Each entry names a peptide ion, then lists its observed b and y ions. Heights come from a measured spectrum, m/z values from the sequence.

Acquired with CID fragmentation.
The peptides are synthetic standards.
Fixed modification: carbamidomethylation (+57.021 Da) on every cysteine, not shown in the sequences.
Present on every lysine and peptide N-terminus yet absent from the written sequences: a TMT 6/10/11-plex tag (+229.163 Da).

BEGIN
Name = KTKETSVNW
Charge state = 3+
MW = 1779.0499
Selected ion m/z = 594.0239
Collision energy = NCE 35
         m/z    Abundance   assignment
--------------------------------------
     319.140           53           y2
     523.370           53         b3^2
     587.892          184         b4^2
     638.416           79         b5^2
     681.932          342         b6^2
     731.466          263         b7^2
     788.487          999         b8^2
END

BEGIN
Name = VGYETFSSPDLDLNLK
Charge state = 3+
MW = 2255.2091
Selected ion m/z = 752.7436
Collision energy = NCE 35
         m/z    Abundance   assignment
--------------------------------------
     329.239           22           b1
     376.276          999           y1
     416.260           22         y5^2
     472.803           44         y6^2
     489.360          688           y2
     549.323           67           b3
     578.842          733         y8^2
     603.403          932           y3
     622.358          200         y9^2
     665.874           89        y10^2
     678.366          200           b4
     716.487          266           y4
     739.409           22        y11^2
     779.414          244           b5
     831.514          355           y5
     926.482          555           b6
     944.598           44           y6
    1013.514          333           b7
    1100.546          888           b8
    1156.677          266           y8
    1243.710           44           y9
    1312.626           89          b10
    1425.710           44          b11
    1540.737           44          b12
END

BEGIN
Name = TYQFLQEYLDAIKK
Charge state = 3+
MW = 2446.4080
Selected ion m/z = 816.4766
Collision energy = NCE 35
         m/z    Abundance   assignment
--------------------------------------
     331.218           40           b1
     367.270           40         y2^2
     376.276          140           y1
     423.812           40         y3^2
     459.331          999         y4^2
     494.281           50           b2
     516.845           60         y5^2
     573.387           50         y6^2
     622.340          150           b3
     654.918          220         y7^2
     733.534          220           y2
     769.408          200           b4
     840.011           60        y10^2
     846.618          100           y3
     882.492          170           b5
     913.545           70        y11^2
     917.655          130           y4
     977.574           90        y12^2
    1010.551          110           b6
    1032.682          140           y5
    1036.577          110        b13^2
    1059.106           80        y13^2
    1139.593          180           b7
    1145.766          889           y6
    1302.657           70           b8
    1308.829           40           y7
    1415.741           30           b9
    1437.872           30           y8
    1530.768          290          b10
    1565.930           10           y9
    1601.805           20          b11
    1714.889           20          b12
END

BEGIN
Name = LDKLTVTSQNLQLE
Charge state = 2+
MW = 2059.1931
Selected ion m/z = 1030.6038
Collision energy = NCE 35
         m/z    Abundance   assignment
--------------------------------------
     458.281          241           b2
     615.397           69         b7^2
     722.942          172         b9^2
     779.964          827        b10^2
     815.539          103           b3
     836.506          999        b11^2
     928.623          103           b4
     957.077           69        b13^2
    1128.739          172           b6
    1229.787          103           b7
END

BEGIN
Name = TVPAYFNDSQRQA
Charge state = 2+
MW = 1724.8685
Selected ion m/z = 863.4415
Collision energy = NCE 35
         m/z    Abundance   assignment
--------------------------------------
     331.218          200           b1
     374.215           10           y3
     430.286          360           b2
     483.225           10         y8^2
     502.273           20           y4
     589.305          559           y5
     598.376           90           b4
     648.802           20        y11^2
     698.336           20        y12^2
     704.332           30           y6
     754.888          220        b11^2
     761.440          120           b5
     818.375          140           y7
     908.508           70           b6
     965.444          100           y8
    1022.551           60           b7
    1128.507           70           y9
    1137.578          490           b8
    1199.544           40          y10
    1224.610           30           b9
    1296.597          999          y11
    1352.668           30          b10
    1395.665          120          y12
END

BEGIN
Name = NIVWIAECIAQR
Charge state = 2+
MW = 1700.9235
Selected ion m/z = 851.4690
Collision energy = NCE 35
         m/z    Abundance   assignment
--------------------------------------
     303.178           20           y2
     344.213          579           b1
     374.215           50           y3
     457.297          749           b2
     487.299           50           y4
     556.366          989           b3
     573.790           30         y9^2
     647.329          539           y5
     742.445          739           b4
     776.372          220           y6
     847.409           70           y7
     855.529          140           b5
     926.566          240           b6
     960.493          500           y8
    1055.609          280           b7
    1146.572          999           y9
    1215.639          100           b8
    1245.641          739          y10
    1328.723           80           b9
    1358.725          240          y11
    1399.760           90          b10
    1527.819           70          b11
END